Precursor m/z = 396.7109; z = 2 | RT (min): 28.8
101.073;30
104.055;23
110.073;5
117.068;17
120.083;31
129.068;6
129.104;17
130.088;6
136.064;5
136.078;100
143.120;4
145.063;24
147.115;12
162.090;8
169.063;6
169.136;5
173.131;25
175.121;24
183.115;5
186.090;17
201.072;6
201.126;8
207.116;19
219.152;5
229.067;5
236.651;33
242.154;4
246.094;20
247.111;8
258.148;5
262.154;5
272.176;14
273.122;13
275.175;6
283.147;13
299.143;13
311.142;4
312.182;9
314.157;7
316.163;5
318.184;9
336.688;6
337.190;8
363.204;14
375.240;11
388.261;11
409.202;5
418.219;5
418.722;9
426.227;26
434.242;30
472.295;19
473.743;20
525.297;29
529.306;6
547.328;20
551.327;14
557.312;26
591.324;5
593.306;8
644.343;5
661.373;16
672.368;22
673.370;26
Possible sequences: {"MNIATSR": 0.99}
Modified residues: none | Precursor mass error: +14.2 ppm | Residues the ladder does not order: none
Ions assigned: 434.242 y4 | 175.121 y1 | 104.055 imm. M | 547.328 y5 | 246.094 b2 | 661.373 y6 | 363.204 y3 | 229.067 b2-NH3 | 644.343 y6-NH3 | 262.154 y2

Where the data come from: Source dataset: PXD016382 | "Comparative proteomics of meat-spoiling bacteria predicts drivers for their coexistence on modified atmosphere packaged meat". Experimental condition: material: bacterial cells; medium: meat simulation medium; time: exponential growth phase. Digest: trypsin. Spectra from Q Exactive HF-X, fragmentation method HCD.